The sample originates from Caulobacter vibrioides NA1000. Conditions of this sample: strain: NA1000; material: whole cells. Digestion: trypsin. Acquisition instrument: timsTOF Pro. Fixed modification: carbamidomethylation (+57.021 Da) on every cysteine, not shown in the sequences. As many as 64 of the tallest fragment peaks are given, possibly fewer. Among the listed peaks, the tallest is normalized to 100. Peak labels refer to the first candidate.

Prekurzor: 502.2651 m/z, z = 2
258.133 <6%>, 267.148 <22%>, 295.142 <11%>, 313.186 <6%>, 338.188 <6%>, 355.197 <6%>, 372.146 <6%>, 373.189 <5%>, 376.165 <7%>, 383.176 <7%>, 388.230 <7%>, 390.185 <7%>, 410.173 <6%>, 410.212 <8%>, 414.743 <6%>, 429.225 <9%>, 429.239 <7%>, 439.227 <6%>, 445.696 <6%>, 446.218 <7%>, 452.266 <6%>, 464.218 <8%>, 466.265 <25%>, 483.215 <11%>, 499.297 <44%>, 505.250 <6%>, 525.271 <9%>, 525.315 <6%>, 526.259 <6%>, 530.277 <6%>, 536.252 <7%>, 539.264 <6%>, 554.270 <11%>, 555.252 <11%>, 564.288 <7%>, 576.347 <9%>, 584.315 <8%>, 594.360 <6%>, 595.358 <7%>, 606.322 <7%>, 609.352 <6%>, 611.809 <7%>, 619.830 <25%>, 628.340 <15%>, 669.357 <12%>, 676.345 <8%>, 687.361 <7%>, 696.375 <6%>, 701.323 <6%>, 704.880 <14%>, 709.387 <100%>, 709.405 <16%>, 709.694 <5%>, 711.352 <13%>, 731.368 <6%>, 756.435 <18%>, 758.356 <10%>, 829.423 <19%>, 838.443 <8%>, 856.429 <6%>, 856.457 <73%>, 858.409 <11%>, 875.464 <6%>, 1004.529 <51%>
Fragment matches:
a(2): 267.148
b(2): 295.142
y(6) 2+: 355.197
b(3): 410.173
y(4): 466.265
y(5): 594.360
b(5): 701.323
y(6): 709.387
b(6): 758.356
y(7)-H2O: 838.443
y(7): 856.457
Peptide call: FFDKYGVK [99%]
Molecular formula: C50H70N10O12
Bonds covered: 6 of 7
Neutral mass: 1002.516 Da